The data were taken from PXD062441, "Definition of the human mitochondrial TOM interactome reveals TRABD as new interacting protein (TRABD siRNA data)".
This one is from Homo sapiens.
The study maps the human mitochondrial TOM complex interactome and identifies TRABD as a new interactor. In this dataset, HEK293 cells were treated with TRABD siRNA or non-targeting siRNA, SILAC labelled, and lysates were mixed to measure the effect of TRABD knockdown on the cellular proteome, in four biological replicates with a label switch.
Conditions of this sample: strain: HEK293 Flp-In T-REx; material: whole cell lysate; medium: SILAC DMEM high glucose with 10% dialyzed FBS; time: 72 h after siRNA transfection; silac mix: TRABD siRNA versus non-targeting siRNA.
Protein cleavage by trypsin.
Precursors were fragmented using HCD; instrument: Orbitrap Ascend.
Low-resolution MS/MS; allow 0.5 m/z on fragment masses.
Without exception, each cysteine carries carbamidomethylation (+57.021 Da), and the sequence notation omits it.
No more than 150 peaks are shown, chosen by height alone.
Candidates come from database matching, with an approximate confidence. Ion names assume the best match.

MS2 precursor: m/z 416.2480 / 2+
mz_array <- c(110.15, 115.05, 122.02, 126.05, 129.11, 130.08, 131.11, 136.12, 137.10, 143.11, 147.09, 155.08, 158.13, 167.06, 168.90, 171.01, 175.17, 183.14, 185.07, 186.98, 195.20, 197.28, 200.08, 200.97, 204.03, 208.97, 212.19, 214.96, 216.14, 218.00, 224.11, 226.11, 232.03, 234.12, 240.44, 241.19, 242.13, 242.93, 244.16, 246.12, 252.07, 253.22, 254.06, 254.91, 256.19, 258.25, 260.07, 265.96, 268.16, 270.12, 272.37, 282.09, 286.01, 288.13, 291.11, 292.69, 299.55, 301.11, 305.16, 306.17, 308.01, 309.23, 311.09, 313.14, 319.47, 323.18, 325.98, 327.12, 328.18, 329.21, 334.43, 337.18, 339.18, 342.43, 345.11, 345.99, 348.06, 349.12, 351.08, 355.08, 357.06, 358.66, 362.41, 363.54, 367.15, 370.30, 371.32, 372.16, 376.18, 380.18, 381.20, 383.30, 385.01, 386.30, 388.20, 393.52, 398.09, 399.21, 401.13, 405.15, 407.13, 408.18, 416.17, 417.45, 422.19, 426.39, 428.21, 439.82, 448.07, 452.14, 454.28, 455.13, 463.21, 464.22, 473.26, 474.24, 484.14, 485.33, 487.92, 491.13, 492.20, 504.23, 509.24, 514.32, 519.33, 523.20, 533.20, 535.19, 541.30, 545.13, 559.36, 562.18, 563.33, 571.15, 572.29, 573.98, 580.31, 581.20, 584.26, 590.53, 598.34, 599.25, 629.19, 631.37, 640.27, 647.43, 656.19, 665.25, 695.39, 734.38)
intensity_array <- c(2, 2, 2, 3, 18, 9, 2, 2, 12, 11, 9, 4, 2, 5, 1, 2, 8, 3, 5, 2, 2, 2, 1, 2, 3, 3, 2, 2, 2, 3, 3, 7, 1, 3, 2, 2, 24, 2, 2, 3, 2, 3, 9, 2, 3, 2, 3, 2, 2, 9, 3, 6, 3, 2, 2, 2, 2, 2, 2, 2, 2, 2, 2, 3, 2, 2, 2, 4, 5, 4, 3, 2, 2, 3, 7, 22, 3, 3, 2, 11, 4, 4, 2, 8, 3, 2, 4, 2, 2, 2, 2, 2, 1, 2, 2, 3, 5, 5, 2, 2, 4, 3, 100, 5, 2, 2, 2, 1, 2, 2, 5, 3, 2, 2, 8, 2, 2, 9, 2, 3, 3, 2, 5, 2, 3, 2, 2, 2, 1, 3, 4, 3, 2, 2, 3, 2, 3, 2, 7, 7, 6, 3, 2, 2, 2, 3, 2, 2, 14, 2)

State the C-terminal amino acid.
Lysine [K].

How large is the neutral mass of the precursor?
With 1.00728 as the proton mass, (m/z − 1.00728) × 2 = 830.481 Da.

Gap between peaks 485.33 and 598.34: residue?
Spacing 113.01 -> leucine or isoleucine (L/I), residue mass 113.08.

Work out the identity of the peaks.
155.08 y1, 242.13 y2, 428.21 y4, 485.33 y5, 598.34 y6, 695.39 y7, 234.12 b2, 137.10 y1-H2O, 224.11 y2-H2O, 386.30 b4-H2O, 599.25 y6 13C

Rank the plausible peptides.
#1 K(+8.01)PIGADSK(+8.01) - 0.99

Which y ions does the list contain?
y1, y2, y4, y5, y6 and y7.

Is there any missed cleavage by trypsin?
None present.